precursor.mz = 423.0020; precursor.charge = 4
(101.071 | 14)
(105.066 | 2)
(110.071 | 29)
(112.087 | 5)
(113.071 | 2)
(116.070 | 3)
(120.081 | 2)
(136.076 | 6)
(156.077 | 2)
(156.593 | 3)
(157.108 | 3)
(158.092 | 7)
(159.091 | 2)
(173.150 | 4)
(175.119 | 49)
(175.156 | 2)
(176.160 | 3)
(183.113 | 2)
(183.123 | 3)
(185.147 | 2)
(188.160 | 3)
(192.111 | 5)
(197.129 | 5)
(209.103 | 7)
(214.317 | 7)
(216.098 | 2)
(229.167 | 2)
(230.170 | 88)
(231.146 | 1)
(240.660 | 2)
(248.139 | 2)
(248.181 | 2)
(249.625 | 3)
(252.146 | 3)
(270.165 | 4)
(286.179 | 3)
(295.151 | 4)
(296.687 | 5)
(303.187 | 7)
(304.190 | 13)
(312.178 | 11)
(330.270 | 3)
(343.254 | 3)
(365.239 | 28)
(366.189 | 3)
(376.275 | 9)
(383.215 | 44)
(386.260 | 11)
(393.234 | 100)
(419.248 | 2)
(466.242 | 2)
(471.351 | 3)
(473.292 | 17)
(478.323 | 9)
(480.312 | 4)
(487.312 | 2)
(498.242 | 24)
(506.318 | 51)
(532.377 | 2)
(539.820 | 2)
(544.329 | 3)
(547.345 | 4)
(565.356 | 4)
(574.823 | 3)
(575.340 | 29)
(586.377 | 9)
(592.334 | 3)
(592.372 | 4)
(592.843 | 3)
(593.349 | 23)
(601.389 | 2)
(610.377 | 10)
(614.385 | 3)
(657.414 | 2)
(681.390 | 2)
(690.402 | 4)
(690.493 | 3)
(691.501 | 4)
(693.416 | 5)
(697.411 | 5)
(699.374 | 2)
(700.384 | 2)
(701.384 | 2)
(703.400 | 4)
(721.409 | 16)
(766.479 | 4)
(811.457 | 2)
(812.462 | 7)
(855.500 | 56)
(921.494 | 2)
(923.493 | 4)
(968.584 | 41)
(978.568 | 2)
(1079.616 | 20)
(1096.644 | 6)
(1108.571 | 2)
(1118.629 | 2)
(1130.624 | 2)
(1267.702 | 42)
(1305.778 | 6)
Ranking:
1. [+229.1629]-YLSQLK[+229.1629]DAHR (prob. 99%)
Share of listed intensity explained: 75%; Bonds covered: 9 of 9; Source protein: Coatomer subunit epsilon (COPE, O14579); Location: 273-282; Measured neutral mass: 1687.979 Da; Residues the ladder does not order: none
Peak identities:
- immonium Q, 101.071
- immonium H, 110.071
- immonium R-17, 112.087
- immonium Y, 136.076
- y2^2+, 156.593
- y1-18, 157.108
- y1-17, 158.092
- y1, 175.119
- y3^2+, 192.111
- AH internal, 209.103
- SQ internal, 216.098
- whole tag, 230.170
- y4^2+, 249.625
- y2-17, 295.151
- y2, 312.178
- a1, 365.239
- y3-17, 366.189
- y3, 383.215
- b1, 393.234
- y5-18^2+, 419.248
- LK[+229.1629] internal, 471.351
- K[+229.1629]D internal, 473.292
- a2, 478.323
- y4, 498.242
- b2, 506.318
- y7-18^2+, 539.820
- K[+229.1629]DA internal, 544.329
- a3, 565.356
- b3-18, 575.340
- LK[+229.1629]D internal, 586.377
- b3, 593.349
- LK[+229.1629]DA internal, 657.414
- K[+229.1629]DAH internal, 681.390
- a4, 693.416
- b4-18, 703.400
- b4, 721.409
- y5, 855.500
- y6, 968.584
- y7-17, 1079.616
- y7, 1096.644

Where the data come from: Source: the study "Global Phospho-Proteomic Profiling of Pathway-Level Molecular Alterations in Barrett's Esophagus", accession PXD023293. Taxonomy: Homo sapiens. Sample details: material: esophageal biopsy; multiplexed: Barrett's esophagus, paired adjacent normal and non-Barrett's control biopsies. The digesting enzyme was trypsin. Data acquired on Q Exactive HF-X. The software merged each recognised isotope cluster into one peak at charge 1.